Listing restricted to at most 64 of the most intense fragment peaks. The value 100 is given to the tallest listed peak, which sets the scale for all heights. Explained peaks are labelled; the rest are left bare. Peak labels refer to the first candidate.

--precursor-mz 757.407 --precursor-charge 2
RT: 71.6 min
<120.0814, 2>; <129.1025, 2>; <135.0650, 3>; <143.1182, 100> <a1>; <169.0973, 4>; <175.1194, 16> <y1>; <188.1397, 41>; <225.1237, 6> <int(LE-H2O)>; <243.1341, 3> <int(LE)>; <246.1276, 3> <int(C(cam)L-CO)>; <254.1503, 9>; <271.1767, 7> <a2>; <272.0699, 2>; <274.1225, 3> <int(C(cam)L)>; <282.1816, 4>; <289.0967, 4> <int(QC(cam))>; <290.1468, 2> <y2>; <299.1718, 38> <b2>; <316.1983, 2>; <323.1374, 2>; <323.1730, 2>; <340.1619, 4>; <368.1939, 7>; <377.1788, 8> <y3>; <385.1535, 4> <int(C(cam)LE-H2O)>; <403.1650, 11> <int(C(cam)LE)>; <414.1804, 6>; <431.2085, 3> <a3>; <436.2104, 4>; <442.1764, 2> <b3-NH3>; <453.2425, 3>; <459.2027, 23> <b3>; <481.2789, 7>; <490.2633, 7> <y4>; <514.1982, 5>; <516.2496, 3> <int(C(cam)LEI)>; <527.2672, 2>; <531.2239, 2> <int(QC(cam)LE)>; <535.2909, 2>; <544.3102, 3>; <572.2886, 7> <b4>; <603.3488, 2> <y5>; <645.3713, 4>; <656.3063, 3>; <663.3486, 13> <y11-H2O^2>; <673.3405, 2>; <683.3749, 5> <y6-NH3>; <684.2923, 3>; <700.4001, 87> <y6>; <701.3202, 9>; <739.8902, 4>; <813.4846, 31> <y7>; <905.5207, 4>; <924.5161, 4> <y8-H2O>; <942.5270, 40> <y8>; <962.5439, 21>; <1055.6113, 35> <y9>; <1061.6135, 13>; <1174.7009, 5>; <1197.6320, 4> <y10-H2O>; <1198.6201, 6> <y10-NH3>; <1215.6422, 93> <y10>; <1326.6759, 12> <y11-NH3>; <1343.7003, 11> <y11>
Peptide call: (cam)-LQC(cam)LEIPILSDR - high
Formula: C65H112N18O21S
Theoretical neutral mass: 1512.7970 Da
Matched intensity: 76%
Backbone bonds with an ion: 11 of 11
Neutral mass: 1512.799 Da
Order not fixed by the main ion series: none

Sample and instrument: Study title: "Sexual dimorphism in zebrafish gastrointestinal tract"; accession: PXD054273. The specimen is from Danio rerio. Experimental condition: material: gastrointestinal tract. The proteins underwent trypsin digestion. Spectra from Q Exactive HF, fragmentation method HCD.